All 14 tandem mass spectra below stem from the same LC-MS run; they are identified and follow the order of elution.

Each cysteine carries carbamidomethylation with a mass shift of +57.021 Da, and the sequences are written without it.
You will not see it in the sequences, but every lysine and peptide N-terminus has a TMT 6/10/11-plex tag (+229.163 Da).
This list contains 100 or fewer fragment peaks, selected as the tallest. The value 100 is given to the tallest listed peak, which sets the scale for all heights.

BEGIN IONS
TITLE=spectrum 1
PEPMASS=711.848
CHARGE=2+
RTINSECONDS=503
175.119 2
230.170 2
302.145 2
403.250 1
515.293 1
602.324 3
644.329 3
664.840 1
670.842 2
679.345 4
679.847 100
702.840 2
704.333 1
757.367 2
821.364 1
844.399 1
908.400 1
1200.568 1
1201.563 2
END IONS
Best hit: GGSM(+15.99)NESPVSGR
Confidence: 90%
Modified residues: oxidation on M4; Backbone bonds with an ion: 3 of 11; Order not shown by the fragments: G1-E6, P8-G11
Marked peaks:
* 679.847 = parent-CH4SO 2+
* 602.324 = y6
* 230.170 = cleaved tag
* 702.840 = parent-H2O 2+
* 175.119 = y1
* 757.367 = b6-CH4SO
* 302.145 = y3-NH3
* 844.399 = b7-CH4SO
* 908.400 = b7
* 821.364 = b6
* 403.250 = a3
* 515.293 = y5

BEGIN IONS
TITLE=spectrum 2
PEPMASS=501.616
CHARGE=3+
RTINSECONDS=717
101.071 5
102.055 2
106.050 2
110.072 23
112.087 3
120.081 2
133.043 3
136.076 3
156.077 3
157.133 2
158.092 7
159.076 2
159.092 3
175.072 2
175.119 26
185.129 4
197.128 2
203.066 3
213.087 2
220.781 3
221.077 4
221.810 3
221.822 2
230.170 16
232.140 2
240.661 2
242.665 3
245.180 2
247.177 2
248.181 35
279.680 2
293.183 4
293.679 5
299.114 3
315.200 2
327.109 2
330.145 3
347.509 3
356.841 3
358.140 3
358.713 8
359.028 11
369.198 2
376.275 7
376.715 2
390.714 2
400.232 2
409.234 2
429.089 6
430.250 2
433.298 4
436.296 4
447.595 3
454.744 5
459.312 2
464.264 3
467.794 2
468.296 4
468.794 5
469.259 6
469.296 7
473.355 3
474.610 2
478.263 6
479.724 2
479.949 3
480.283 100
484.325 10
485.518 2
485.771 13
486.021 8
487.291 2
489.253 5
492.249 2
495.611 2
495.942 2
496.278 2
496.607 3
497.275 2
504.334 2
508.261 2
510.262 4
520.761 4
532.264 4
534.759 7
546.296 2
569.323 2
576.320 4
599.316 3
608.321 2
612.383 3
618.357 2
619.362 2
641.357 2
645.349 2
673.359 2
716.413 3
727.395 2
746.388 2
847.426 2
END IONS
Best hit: RAEASM(+15.99)QPVLR
Confidence: 90%
Modified residues: oxidation on M6; Backbone bonds with an ion: 5 of 10; Order not shown by the fragments: R1-E3, A4-M6, P8-V9
Marked peaks:
* 480.283 = parent-CH4SO 3+
* 175.119 = y1
* 230.170 = cleaved tag
* 484.325 = y4
* 158.092 = y1-NH3
* 101.071 = immonium Q
* 293.679 = b3 2+
* 510.262 = b7 2+
* 112.087 = immonium R-NH3
* 599.316 = b9-H2O 2+
* 242.665 = y4 2+
* 612.383 = y5
* 102.055 = immonium E
* 496.278 = parent-NH3 3+ isotope
* 495.942 = parent-NH3 3+
* 608.321 = b9 2+
* 495.611 = parent-H2O 3+
* 569.323 = b3-NH3
* 727.395 = b5-NH3

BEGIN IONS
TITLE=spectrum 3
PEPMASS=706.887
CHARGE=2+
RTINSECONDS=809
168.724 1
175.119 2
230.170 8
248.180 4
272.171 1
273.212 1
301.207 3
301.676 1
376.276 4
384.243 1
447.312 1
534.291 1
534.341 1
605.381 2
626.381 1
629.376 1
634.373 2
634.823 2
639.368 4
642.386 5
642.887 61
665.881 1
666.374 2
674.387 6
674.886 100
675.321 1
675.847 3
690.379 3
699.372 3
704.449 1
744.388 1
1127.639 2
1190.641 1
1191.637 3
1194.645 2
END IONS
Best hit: AM(+15.99)NM(+15.99)VASAK
Confidence: 90%
Modified residues: oxidation on M2 and oxidation on M4; Backbone bonds with an ion: 6 of 8; Organism: Oceanidesulfovibrio marinus; Order not shown by the fragments: M2-M4
Marked peaks:
* 674.886 = parent-CH4SO 2+
* 230.170 = cleaved tag
* 376.276 = y1
* 301.207 = b1
* 605.381 = y4
* 273.212 = a1
* 704.449 = y5
* 447.312 = y2
* 534.291 = a3
* 534.341 = y3
* 384.243 = b2-CH4SO
* 744.388 = b5-CH4SO

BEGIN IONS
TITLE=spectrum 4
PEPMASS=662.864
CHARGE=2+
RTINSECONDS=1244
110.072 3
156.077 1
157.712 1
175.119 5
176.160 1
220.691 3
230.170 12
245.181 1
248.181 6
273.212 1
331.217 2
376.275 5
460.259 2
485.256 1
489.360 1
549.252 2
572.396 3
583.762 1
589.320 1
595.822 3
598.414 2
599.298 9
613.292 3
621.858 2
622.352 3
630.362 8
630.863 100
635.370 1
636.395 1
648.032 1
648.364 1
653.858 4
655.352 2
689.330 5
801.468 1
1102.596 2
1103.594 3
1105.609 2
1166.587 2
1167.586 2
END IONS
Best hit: TENDM(+15.99)LK
Confidence: 90%
Modified residues: oxidation on M5; Backbone bonds with an ion: 5 of 6; Organism: Oceanidesulfovibrio marinus; Order not shown by the fragments: N3-D4
Marked peaks:
* 630.863 = parent-CH4SO 2+
* 230.170 = cleaved tag
* 689.330 = b4
* 376.275 = y1
* 653.858 = parent-H2O 2+
* 572.396 = y3-CH4SO
* 331.217 = b1
* 460.259 = b2
* 801.468 = y5-CH4SO
* 636.395 = y3
* 489.360 = y2

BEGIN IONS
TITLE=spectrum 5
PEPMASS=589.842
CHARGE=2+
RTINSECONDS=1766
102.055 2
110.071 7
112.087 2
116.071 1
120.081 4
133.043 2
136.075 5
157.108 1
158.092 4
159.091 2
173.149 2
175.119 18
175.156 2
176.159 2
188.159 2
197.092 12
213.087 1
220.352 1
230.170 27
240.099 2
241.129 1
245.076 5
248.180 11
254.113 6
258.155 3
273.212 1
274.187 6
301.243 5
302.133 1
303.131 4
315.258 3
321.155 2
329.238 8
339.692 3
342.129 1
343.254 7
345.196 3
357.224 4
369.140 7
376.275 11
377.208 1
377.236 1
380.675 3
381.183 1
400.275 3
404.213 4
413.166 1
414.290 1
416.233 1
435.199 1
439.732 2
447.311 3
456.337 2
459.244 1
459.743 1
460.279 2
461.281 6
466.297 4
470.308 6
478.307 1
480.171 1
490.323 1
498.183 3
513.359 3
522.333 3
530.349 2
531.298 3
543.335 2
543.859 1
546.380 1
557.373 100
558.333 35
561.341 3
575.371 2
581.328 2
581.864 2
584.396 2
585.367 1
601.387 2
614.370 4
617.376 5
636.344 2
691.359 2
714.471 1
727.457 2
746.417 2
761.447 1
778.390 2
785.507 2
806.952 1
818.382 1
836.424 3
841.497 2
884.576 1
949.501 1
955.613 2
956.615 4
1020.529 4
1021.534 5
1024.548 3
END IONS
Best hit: LAEAFGVSR
Confidence: 90%
Modified residues: only the fixed ones; Backbone bonds with an ion: 5 of 8; Order not shown by the fragments: F5-S8
Marked peaks:
* 230.170 = cleaved tag
* 175.119 = y1
* 343.254 = b1
* 120.081 = immonium F
* 614.370 = b4
* 158.092 = y1-NH3
* 315.258 = a1
* 836.424 = y8
* 636.344 = y6
* 102.055 = immonium E
* 543.335 = b3
* 581.328 = parent-NH3 2+
* 112.087 = immonium R-NH3
* 414.290 = b2
* 157.108 = y1-H2O

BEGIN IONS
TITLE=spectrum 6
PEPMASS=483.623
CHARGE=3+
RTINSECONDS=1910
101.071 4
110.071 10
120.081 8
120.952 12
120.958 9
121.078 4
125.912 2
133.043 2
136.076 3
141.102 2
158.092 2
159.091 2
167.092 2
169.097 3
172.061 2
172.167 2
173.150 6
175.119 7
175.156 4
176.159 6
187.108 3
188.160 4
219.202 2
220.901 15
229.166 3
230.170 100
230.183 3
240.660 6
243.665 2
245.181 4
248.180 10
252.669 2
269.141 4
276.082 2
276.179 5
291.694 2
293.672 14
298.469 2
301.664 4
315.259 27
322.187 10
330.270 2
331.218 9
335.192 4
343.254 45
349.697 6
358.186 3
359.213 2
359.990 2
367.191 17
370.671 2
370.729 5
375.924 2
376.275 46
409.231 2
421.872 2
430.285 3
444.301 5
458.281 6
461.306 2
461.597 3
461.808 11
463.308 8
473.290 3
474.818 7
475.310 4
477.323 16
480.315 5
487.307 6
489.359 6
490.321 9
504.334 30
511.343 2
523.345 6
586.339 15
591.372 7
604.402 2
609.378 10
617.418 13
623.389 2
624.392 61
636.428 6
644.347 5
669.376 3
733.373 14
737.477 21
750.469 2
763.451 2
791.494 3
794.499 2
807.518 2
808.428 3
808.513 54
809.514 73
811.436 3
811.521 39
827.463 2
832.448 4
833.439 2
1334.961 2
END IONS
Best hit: EVQM(+15.99)VLQK
Confidence: 99%
Modified residues: oxidation on M4; Backbone bonds with an ion: 7 of 7; Organism: Oceanidesulfovibrio marinus; Order not shown by the fragments: none
Marked peaks:
* 230.170 = cleaved tag
* 376.275 = y1
* 504.334 = y2
* 586.339 = b3
* 733.373 = b4
* 617.418 = y3
* 331.218 = a1
* 458.281 = b2
* 487.307 = y2-NH3
* 101.071 = immonium Q
* 832.448 = b5
* 669.376 = b4-CH4SO
* 430.285 = a2
* 359.213 = b1
* 252.669 = y2 2+

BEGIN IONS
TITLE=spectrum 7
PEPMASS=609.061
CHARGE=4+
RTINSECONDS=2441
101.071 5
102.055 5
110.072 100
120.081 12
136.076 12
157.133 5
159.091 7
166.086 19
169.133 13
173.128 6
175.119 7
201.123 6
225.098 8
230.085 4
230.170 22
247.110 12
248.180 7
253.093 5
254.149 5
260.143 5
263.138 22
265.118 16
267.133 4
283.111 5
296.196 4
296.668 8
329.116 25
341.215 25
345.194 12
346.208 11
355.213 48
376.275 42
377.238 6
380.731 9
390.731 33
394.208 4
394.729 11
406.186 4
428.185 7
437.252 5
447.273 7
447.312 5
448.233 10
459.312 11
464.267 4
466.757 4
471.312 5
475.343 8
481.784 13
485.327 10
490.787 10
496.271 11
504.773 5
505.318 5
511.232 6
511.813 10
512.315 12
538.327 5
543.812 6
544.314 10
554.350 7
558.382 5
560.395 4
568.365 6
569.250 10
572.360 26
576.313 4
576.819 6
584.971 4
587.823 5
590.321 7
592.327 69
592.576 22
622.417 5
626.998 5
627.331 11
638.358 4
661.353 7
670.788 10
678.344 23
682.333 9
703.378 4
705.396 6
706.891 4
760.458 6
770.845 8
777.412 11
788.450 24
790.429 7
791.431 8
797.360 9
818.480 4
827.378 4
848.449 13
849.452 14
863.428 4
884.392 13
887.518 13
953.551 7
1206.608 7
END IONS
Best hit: AIASHALSIFGDHSDIYACR
Confidence: 99%
Modified residues: only the fixed ones; Backbone bonds with an ion: 14 of 19; Organism: Oceanidesulfovibrio marinus; Order not shown by the fragments: A1-A3, F10-D12, A18-C19
Marked peaks:
* 110.072 = immonium H
* 355.213 = b5 2+
* 390.731 = b6 2+
* 572.360 = b4
* 230.170 = cleaved tag
* 884.392 = y7
* 481.784 = b8-H2O 2+
* 136.076 = immonium Y
* 120.081 = immonium F
* 346.208 = b5-H2O 2+
* 670.788 = y11 2+
* 485.327 = b3
* 569.250 = y4
* 490.787 = b8 2+
* 797.360 = y6
* 682.333 = y5
* 770.845 = y13 2+
* 554.350 = b4-H2O
* 447.273 = b7 2+
* 175.119 = y1
* 511.232 = y8 2+
* 538.327 = b9-H2O 2+
* 706.891 = b12 2+
* 406.186 = y3

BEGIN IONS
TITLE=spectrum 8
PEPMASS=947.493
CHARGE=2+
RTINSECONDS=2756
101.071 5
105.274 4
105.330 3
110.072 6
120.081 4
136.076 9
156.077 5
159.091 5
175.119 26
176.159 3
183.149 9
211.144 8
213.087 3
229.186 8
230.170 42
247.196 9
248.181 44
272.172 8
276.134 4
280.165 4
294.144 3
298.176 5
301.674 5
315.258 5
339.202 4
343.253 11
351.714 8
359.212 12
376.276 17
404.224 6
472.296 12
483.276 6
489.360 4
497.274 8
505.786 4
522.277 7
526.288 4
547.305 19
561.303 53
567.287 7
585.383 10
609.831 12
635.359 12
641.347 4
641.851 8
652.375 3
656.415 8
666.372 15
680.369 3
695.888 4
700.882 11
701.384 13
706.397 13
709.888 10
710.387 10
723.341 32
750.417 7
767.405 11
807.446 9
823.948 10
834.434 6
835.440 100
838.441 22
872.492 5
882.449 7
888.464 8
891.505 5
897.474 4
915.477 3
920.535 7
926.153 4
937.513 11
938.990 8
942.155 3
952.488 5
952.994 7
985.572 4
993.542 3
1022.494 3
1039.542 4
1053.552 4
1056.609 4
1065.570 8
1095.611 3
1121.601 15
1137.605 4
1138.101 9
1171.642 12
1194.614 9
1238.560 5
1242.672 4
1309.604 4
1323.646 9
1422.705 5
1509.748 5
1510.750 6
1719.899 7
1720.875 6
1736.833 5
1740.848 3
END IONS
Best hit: LELASELADAGQYER
Confidence: 99%
Modified residues: only the fixed ones; Backbone bonds with an ion: 10 of 14; Organism: Oceanidesulfovibrio marinus; Order not shown by the fragments: S5-E6, G11-E14
Marked peaks:
* 230.170 = cleaved tag
* 723.341 = y6
* 175.119 = y1
* 472.296 = b2
* 1171.642 = b9
* 343.253 = b1
* 585.383 = b3
* 136.076 = immonium Y
* 656.415 = b4
* 938.990 = parent-NH3 2+
* 1238.560 = y11
* 1422.705 = y13
* 872.492 = b6
* 315.258 = a1
* 101.071 = immonium Q
* 1309.604 = y12
* 1242.672 = b10
* 985.572 = b7
* 1056.609 = b8
* 1022.494 = y9

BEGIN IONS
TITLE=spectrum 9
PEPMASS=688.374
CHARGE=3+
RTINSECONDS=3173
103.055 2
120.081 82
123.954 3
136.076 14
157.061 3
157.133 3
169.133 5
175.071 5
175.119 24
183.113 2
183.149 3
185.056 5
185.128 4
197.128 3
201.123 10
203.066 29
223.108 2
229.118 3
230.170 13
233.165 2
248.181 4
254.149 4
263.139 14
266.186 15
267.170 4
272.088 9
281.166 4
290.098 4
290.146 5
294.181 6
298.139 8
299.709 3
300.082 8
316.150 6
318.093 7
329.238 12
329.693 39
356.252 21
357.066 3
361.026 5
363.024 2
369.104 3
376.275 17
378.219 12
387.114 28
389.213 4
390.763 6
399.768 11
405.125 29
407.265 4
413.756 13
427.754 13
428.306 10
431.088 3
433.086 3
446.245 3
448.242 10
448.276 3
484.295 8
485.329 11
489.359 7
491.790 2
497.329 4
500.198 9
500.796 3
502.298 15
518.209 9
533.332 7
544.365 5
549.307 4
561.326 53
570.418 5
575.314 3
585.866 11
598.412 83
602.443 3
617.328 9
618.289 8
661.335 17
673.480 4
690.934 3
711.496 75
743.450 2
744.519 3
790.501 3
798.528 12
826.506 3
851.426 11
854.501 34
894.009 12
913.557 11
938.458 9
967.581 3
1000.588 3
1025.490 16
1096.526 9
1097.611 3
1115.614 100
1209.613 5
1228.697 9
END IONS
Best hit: AM(+15.99)IPPVLASSYADLVDR
Confidence: 99%
Modified residues: oxidation on M2; Backbone bonds with an ion: 12 of 16; Organism: Oceanidesulfovibrio marinus; Order not shown by the fragments: A1-M2, P4-V6, Y11-A12
Marked peaks:
* 561.326 = b3
* 854.501 = b6
* 175.119 = y1
* 1025.490 = y9
* 502.298 = y4
* 136.076 = immonium Y
* 230.170 = cleaved tag
* 851.426 = y7
* 448.242 = b2
* 617.328 = y5
* 1096.526 = y10
* 938.458 = y8
* 533.332 = a3
* 294.181 = internal-PPV
* 290.146 = y2
* 1209.613 = y11
* 389.213 = y3
* 497.329 = b3-CH4SO
* 407.265 = internal-IPPV
* 967.581 = b7
* 826.506 = a6
* 790.501 = b6-CH4SO

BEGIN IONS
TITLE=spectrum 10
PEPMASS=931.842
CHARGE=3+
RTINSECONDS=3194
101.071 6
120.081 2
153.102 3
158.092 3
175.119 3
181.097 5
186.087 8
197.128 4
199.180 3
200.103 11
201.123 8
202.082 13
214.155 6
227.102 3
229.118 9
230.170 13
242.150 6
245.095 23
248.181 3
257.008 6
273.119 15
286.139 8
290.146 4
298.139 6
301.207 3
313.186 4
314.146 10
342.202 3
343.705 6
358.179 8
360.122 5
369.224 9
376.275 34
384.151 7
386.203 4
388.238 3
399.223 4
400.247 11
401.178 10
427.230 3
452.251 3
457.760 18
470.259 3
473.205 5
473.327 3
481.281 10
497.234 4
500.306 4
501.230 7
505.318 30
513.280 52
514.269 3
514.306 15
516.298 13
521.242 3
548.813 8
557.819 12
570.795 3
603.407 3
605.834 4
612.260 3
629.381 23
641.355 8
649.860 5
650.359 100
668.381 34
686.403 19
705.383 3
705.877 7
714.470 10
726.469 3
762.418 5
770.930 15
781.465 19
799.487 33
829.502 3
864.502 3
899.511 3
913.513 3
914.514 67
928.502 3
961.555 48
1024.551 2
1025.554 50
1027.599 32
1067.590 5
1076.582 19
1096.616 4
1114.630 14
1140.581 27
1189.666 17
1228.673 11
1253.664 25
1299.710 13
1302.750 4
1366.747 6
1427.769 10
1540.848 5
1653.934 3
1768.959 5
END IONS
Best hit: ASQLGLDISNAQIIDPM(+15.99)LYEK
Confidence: 99%
Modified residues: oxidation on M17; Backbone bonds with an ion: 20 of 20; Order not shown by the fragments: none
Marked peaks:
* 914.514 = b7
* 513.280 = y6 2+
* 1025.554 = y6
* 961.555 = y6-CH4SO
* 668.381 = y3
* 376.275 = y1
* 799.487 = b6
* 1027.599 = b8
* 505.318 = y2
* 1140.581 = y7
* 1253.664 = y8
* 245.095 = internal-PM(+15.99)
* 629.381 = b4
* 686.403 = b5
* 781.465 = y4
* 1076.582 = y7-CH4SO
* 1189.666 = y8-CH4SO
* 273.119 = internal-SNA
* 1114.630 = b9
* 516.298 = b3
* 230.170 = cleaved tag
* 1299.710 = b11
* 202.082 = internal-SN
* 1228.673 = b10
* 200.103 = internal-AQ
* 481.281 = y6-CH4SO 2+
* 314.146 = internal-NAQ
* 401.178 = internal-SNAQ
* 1427.769 = b12
* 229.118 = internal-LD
* 286.139 = internal-GLD
* 358.179 = internal-PM(+15.99)L
* 186.087 = internal-NA
* 201.123 = internal-IS
* 101.071 = immonium Q
* 242.150 = internal-QL
* 1366.747 = y9
* 214.155 = internal-QL-CO
* 360.122 = internal-DPM(+15.99)
* 1768.959 = b15
* 473.205 = internal-IDPM(+15.99)
* 1540.848 = b13
* 386.203 = internal-SQLG
* 399.223 = internal-LGLD
* 313.186 = internal-AQI
* 1096.616 = b9-H2O
* 1302.750 = y9-CH4SO
* 158.092 = internal-NA-CO
* 570.795 = y7 2+
* 342.202 = internal-LDI
* 301.207 = b1
* 427.230 = internal-NAQI
* 388.238 = b2
* 1653.934 = b14
* 864.502 = y5-CH4SO
* 470.259 = internal-QIID
* 521.242 = internal-PM(+15.99)LY
* 928.502 = y5

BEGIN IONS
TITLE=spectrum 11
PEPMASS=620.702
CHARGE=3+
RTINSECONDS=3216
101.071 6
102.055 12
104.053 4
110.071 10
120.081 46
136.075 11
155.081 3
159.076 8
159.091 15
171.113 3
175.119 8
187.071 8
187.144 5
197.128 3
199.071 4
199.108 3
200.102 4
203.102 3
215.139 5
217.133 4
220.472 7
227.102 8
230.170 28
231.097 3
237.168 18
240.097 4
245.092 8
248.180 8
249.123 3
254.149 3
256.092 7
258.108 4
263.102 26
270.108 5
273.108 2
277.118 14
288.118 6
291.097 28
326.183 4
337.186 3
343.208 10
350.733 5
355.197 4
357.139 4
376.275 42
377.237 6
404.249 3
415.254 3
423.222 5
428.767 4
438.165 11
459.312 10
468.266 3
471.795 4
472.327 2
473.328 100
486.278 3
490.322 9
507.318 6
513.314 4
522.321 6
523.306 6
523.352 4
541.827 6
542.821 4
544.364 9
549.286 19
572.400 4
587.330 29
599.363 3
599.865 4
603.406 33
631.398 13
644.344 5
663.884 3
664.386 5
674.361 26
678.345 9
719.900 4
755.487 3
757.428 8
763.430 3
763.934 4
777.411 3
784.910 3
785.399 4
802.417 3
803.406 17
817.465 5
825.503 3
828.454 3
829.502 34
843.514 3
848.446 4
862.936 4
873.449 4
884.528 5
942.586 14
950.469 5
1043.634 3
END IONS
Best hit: FILPELTGESAPK
Confidence: 99%
Modified residues: only the fixed ones; Backbone bonds with an ion: 10 of 12; Organism: Oceanidesulfovibrio marinus; Order not shown by the fragments: P4-E5, G8-E9
Marked peaks:
* 473.328 = y2
* 120.081 = immonium F
* 376.275 = y1
* 829.502 = b5
* 603.406 = b3
* 230.170 = cleaved tag
* 237.168 = y2 2+
* 942.586 = b6
* 631.398 = y4
* 102.055 = immonium E
* 544.364 = y3
* 490.322 = b2
* 377.237 = b1
* 288.118 = internal-TGE
* 270.108 = internal-TGE-H2O
* 817.465 = y6
* 1043.634 = b7

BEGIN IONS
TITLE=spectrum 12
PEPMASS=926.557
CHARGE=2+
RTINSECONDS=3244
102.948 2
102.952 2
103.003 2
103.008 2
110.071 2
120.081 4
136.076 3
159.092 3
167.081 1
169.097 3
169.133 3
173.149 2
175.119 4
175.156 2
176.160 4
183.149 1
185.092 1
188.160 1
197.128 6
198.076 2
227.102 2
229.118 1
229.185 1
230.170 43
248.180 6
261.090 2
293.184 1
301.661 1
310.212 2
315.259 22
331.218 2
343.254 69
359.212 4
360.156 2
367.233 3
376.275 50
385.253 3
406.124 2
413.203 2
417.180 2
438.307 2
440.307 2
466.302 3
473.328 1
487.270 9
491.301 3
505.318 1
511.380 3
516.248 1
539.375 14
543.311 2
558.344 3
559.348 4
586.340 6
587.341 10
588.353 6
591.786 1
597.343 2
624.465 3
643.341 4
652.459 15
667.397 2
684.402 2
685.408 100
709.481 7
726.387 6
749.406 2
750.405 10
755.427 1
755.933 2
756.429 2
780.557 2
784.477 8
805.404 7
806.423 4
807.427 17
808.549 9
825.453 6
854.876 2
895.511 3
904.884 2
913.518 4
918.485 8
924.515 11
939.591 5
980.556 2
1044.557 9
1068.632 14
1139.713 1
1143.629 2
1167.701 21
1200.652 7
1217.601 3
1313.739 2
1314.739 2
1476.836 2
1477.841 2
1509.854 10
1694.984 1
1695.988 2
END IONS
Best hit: LPVIGVMEVPPDK
Confidence: 99%
Modified residues: only the fixed ones; Backbone bonds with an ion: 12 of 12; Organism: Oceanidesulfovibrio marinus; Order not shown by the fragments: none
Marked peaks:
* 685.408 = y4
* 343.254 = b1
* 376.275 = y1
* 230.170 = cleaved tag
* 315.259 = a1
* 1167.701 = b9
* 652.459 = b4
* 1068.632 = b8
* 539.375 = b3
* 1509.854 = y12
* 808.549 = b6
* 1044.557 = y7
* 784.477 = y5
* 1200.652 = y9
* 709.481 = b5
* 588.353 = y3
* 197.128 = internal-PV
* 939.591 = b7
* 913.518 = y6
* 466.302 = internal-PVIGV
* 624.465 = a4
* 511.380 = a3
* 367.233 = internal-PVIG
* 895.511 = y6-H2O
* 491.301 = y2
* 169.133 = internal-PV-CO
* 310.212 = internal-PVI
* 667.397 = y4-H2O
* 597.343 = internal-PVIGVM
* 440.307 = b2
* 1314.739 = y10 isotope
* 261.090 = internal-ME
* 1313.739 = y10
* 1477.841 = b12 isotope
* 756.429 = y12 2+ 2nd isotope
* 1143.629 = y8
* 1476.836 = b12
* 755.933 = y12 2+ isotope
* 417.180 = internal-GVME
* 360.156 = internal-VME
* 780.557 = a6
* 1139.713 = a9
* 755.427 = y12 2+
* 229.118 = internal-EV

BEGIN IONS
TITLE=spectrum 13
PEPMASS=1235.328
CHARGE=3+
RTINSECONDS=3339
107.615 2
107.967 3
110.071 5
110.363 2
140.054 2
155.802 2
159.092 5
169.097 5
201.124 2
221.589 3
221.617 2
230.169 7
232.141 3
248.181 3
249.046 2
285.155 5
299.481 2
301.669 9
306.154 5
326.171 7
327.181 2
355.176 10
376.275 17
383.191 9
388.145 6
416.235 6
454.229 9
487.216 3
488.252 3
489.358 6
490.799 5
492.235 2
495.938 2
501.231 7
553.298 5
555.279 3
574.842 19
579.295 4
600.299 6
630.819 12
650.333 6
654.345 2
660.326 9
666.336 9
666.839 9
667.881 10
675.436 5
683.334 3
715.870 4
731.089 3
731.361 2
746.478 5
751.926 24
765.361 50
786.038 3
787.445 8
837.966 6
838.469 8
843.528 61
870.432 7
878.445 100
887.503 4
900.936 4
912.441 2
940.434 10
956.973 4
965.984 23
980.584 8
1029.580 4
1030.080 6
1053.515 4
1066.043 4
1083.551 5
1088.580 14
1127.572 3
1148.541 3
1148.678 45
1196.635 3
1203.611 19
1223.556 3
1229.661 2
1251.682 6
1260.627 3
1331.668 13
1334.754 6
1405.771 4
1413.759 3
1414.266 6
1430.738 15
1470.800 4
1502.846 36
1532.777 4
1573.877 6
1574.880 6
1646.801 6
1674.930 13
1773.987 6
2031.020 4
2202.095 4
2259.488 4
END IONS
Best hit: GEYADIPIDGAVTDGNLVTAPAWPAHPAWLK
Confidence: 99%
Modified residues: only the fixed ones; Backbone bonds with an ion: 23 of 30; Order not shown by the fragments: G1-E2, P7-I8, T13-D14, G15-L17, P21-A22, P24-A25
Marked peaks:
* 878.445 = b6
* 843.528 = y5
* 765.361 = b5
* 1148.678 = y8
* 1502.846 = y11
* 751.926 = y11 2+
* 574.842 = y8 2+
* 1203.611 = b9
* 376.275 = y1
* 1430.738 = b12
* 1088.580 = b8
* 1674.930 = y13
* 1331.668 = b11
* 667.881 = y9 2+
* 355.176 = internal-PAW
* 454.229 = internal-PIDGA
* 660.326 = internal-PAWPAH
* 383.191 = internal-PIDG
* 838.469 = y13 2+ isotope
* 980.584 = y6
* 787.445 = y12 2+
* 230.169 = cleaved tag
* 326.171 = internal-DIP
* 416.235 = b2
* 650.333 = b4
* 1646.801 = b14
* 489.358 = y2
* 1334.754 = y9
* 1030.080 = y17 2+ isotope
* 1574.880 = y12 isotope
* 388.145 = internal-TDGN
* 837.966 = y13 2+
* 1773.987 = y14
* 1414.266 = y25 2+ isotope
* 1573.877 = y12
* 675.436 = y3
* 110.071 = immonium H
* 306.154 = internal-PAH
* 285.155 = internal-GNL
* 553.298 = internal-PIDGAV
* 159.092 = immonium W
* 169.097 = internal-AP
* 746.478 = y4
* 490.799 = y6 2+
* 887.503 = y14 2+
* 579.295 = b3
* 1029.580 = y17 2+
* 2202.095 = b20
* 1260.627 = b10
* 1413.759 = y25 2+
* 492.235 = internal-WPAH
* 201.124 = internal-VT

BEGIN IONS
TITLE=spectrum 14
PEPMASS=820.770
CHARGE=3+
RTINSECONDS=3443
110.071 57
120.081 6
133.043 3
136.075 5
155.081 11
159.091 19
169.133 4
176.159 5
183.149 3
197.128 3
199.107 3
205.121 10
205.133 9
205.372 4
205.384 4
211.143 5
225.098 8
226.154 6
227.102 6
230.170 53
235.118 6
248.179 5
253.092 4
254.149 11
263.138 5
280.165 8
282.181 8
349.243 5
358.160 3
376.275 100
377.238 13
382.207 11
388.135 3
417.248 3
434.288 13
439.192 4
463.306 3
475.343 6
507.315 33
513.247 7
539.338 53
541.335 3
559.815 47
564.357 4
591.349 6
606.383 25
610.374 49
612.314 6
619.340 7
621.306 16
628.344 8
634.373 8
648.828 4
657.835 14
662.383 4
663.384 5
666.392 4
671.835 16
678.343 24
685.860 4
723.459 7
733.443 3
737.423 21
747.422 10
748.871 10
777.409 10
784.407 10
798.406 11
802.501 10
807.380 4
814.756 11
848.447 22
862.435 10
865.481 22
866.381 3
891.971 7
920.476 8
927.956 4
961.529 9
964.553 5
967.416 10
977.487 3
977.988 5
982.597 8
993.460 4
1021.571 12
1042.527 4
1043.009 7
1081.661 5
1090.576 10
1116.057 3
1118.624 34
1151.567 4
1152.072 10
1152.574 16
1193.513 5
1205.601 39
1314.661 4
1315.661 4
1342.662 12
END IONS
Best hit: FWDVALEDHPGVQMVMK
Confidence: 99%
Modified residues: only the fixed ones; Backbone bonds with an ion: 15 of 16; Organism: Oceanidesulfovibrio marinus; Order not shown by the fragments: W2-D3
Marked peaks:
* 376.275 = y1
* 110.071 = immonium H
* 230.170 = cleaved tag
* 559.815 = y8 2+
* 1205.601 = b8
* 1118.624 = y8
* 507.315 = y2
* 606.383 = y3
* 678.343 = b3
* 848.447 = b5
* 865.481 = y5
* 737.423 = y4
* 159.091 = immonium W
* 671.835 = b9 2+
* 377.238 = b1
* 1342.662 = b9
* 1021.571 = y7
* 155.081 = internal-PG
* 382.207 = internal-PGVQ
* 814.756 = parent-H2O 3+
* 254.149 = internal-PGV
* 798.406 = b12 2+
* 862.435 = b13 2+
* 1090.576 = b7
* 748.871 = b11 2+
* 777.409 = b4
* 961.529 = b6
* 225.098 = internal-DH-CO
* 628.344 = y9 2+
* 891.971 = y14 2+
* 513.247 = internal-PGVQM
* 1043.009 = b16 2+
* 235.118 = internal-HP
* 612.314 = internal-PGVQMV
* 120.081 = immonium F
* 349.243 = a1
* 964.553 = y6
* 977.988 = b15 2+ isotope
* 1315.661 = a9 isotope
* 927.956 = b14 2+
* 1314.661 = a9
* 1042.527 = y16 2+
* 685.860 = y10 2+
* 253.092 = internal-DH
* 977.487 = b15 2+
* 358.160 = internal-LED

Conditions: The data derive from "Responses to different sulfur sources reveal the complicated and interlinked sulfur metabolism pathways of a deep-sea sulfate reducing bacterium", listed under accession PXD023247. The sample material stems from Oceanidesulfovibrio marinus. Sample details: run type: fraction series; strain: CS1; material: cells. Proteins were digested with trypsin. MS instrument: Q Exactive Plus | fragmentation: HCD.